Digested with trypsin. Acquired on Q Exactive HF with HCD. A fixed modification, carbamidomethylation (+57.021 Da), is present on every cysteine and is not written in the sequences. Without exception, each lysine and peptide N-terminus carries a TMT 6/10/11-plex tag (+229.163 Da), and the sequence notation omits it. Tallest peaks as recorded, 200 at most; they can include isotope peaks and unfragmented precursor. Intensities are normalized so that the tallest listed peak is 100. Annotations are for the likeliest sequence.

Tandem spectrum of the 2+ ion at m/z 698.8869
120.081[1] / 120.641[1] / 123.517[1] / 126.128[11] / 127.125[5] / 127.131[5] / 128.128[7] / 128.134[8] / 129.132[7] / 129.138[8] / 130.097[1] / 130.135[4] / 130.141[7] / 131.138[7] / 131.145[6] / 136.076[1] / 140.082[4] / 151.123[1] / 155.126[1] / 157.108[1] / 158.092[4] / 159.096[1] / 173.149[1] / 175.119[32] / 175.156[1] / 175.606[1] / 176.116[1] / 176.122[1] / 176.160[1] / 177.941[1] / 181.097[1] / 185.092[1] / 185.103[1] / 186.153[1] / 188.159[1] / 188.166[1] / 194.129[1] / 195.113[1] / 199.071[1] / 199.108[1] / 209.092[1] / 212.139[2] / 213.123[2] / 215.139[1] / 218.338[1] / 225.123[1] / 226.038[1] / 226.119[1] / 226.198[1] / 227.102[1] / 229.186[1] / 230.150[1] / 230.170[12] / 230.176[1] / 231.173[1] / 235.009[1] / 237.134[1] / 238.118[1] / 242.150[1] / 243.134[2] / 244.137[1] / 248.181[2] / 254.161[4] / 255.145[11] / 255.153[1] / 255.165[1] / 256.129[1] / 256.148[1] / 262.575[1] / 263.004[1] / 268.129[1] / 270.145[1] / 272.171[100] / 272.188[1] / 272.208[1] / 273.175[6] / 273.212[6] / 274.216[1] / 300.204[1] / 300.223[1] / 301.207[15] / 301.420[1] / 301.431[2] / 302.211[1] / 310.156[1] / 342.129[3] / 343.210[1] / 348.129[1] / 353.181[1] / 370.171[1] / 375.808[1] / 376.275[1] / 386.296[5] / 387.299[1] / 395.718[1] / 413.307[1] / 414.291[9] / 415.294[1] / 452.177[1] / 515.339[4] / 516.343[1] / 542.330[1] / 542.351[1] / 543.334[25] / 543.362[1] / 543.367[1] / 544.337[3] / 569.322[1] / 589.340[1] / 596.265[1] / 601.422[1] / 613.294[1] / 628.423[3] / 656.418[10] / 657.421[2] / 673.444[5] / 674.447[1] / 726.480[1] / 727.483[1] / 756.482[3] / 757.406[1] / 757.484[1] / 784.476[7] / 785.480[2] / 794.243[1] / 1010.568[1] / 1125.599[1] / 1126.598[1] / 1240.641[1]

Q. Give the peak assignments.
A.
* 272.171 = y2
* 175.119 = y1
* 543.334 = b3
* 301.207 = b1
* 230.170 = tag ion
* 255.145 = y2-NH3
* 126.128 = reporter
* 656.418 = b4
* 414.291 = b2
* 128.134 = reporter
* 129.138 = reporter
* 784.476 = b5
* 129.132 = reporter
* 131.138 = reporter
* 128.128 = reporter
* 130.141 = reporter
* 273.212 = a1
* 131.145 = reporter
* 273.175 = y2 iso1
* 127.131 = reporter
* 127.125 = reporter
* 386.296 = a2
* 254.161 = y2-H2O
* 130.135 = reporter
* 158.092 = y1-NH3
* 515.339 = a3
* 756.482 = a5
* 544.337 = b3 iso1
* 342.129 = int PED
* 628.423 = a4
* 657.421 = b4 iso1
* 243.134 = int IE
* 785.480 = b5 iso1
* 1125.599 = b8
* 302.211 = b1 iso1
* 231.173 = tag ion iso1
* 157.108 = y1-H2O
* 199.108 = int PE-CO
* 209.092 = int PE-H2O
* 227.102 = int PE
* 242.150 = int LQ
* 1010.568 = b7
* 370.171 = y3-NH3
* 215.139 = int IE-CO
* 415.294 = b2 iso1
* 757.484 = a5 iso1
* 225.123 = int IE-H2O
* 255.165 = y2-H2O iso1
* 1126.598 = b8 iso1
* 613.294 = y5
* 516.343 = a3 iso1
* 596.265 = y5-NH3
* 274.216 = a1 iso1
* 159.096 = y1-NH3 iso1
* 387.299 = a2 iso1
* 244.137 = int IE iso1
* 226.119 = int QP

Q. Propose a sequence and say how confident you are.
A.
1. AIELQPEDPR (99%)